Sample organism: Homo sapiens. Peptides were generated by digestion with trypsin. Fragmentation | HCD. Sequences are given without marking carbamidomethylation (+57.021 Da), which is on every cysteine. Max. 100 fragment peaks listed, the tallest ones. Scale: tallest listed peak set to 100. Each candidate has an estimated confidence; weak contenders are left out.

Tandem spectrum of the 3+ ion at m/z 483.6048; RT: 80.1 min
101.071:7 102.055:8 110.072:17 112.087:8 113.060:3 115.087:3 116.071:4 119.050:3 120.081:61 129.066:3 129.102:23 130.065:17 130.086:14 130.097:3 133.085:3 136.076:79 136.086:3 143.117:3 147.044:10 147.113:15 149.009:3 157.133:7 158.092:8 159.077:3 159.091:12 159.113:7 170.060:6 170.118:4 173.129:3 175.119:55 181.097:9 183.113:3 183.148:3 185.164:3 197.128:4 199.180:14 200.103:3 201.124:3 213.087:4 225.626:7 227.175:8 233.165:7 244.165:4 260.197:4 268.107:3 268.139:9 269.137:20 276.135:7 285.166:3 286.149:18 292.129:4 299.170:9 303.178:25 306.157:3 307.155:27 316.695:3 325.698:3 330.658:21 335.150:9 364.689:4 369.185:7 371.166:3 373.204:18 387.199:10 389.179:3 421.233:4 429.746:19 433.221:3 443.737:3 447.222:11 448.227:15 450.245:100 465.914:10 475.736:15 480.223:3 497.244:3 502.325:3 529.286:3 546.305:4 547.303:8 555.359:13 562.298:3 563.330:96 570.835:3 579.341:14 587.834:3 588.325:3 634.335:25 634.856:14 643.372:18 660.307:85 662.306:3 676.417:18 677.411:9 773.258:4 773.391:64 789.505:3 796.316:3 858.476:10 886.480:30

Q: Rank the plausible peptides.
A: YQRPDLLLFQR
Confidence: very strong, 99%
Runners-up: n/a

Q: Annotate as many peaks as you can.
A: y3 (450.245), y4 (563.330), b5 (660.307), Imm-Y (136.076), b6 (773.391), Imm-F (120.081), y1 (175.119), b7 (886.480), y2 (303.178), b5 2+ (330.658), y2-NH3 (286.149), y5 (676.417), y10 2+ (643.372), b3 (448.227), y10-NH3 2+ (634.856), y9 2+ (579.341), int. LL-CO (199.180), a7 (858.476), b6 2+ (387.199), Imm-R-NH3 (112.087), y1-NH3 (158.092), int. LL (227.175), Imm-Q (101.071), y3 2+ (225.626), int. RPD (369.185), int. FQ (276.135), int. PD (213.087), b2 (292.129), y4-NH3 (546.305), int. QRPD (497.244), y3-NH3 (433.221), y9-NH3 2+ (570.835), y6 (789.505), b7 2+ (443.737), y2-H2O (285.166)

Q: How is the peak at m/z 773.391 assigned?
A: For m/z 773.391, the assignment is b6: the first 6 residues (YQRPDL), charge 1+.

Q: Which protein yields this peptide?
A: Flap endonuclease GEN homolog 1 (GEN1, Q17RS7), residues 348 to 358.

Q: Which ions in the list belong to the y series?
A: y1, y2, y3, y4, y5, y6, y9 and y10.

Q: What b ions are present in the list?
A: b2, b3, b5, b6 and b7.